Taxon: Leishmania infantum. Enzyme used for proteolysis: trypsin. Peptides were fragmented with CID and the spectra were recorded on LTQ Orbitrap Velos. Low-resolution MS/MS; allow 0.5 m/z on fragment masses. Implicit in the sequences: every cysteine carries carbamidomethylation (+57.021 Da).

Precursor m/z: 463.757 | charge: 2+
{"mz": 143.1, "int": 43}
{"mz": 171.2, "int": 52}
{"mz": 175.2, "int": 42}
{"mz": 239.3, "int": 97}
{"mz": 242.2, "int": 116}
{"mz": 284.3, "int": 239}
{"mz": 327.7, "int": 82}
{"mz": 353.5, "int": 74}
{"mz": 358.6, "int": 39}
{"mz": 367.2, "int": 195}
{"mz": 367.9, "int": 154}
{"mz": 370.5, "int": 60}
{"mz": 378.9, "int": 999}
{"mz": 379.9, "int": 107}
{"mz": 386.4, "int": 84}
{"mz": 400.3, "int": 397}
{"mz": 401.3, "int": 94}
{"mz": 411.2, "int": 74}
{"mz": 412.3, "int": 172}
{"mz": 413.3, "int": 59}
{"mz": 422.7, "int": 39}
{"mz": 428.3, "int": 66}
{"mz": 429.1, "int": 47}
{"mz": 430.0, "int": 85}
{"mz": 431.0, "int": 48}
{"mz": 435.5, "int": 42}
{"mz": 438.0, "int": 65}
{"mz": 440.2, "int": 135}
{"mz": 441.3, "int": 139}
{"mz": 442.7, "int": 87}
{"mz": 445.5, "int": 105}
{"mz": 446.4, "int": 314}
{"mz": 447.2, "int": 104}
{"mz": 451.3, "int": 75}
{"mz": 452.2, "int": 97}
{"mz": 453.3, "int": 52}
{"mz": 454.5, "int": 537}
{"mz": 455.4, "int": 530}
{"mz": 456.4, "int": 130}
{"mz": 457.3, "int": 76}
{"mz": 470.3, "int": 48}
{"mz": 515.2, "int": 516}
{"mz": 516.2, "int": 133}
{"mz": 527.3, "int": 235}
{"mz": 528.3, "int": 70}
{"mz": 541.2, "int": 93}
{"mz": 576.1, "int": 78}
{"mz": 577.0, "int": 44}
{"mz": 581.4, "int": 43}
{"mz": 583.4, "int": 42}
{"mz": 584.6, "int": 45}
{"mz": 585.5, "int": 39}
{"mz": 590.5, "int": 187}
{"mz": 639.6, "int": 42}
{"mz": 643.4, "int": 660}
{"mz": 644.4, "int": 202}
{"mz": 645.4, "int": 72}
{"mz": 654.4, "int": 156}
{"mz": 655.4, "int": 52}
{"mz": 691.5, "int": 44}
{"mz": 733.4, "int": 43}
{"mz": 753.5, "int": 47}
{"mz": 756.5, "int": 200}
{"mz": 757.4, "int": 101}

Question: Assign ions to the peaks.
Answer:
175.2  y1 +R
400.3  y3 +PQ
515.2  y4 +D
643.4  y5 +Q
756.5  y6 +L
378.9  y6(2+)
171.2  b2 +GL
284.3  b3 +L
412.3  b4 +Q
527.3  b5 +D
454.5  precursor-H2O(2+)
401.3  y3 isotope
413.3  b4 isotope
516.2  y4 isotope
528.3  b5 isotope
644.4  y5 isotope
757.4  y6 isotope

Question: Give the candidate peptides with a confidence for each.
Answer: GLLQDPQR [very high]

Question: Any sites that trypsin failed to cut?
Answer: The peptide contains none.

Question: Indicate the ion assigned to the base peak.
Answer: The ion y6(2+) gives the peak at m/z 378.9; it corresponds to the last 6 residues (LQDPQR), charge 2+.

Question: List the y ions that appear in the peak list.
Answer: y1, y3, y4, y5 and y6.

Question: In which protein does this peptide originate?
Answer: Putative calpain-like cysteine peptidase (LINJ_27_0500, A4I2N5), residues 2031 to 2038 (other genes whose proteins hold it: 2).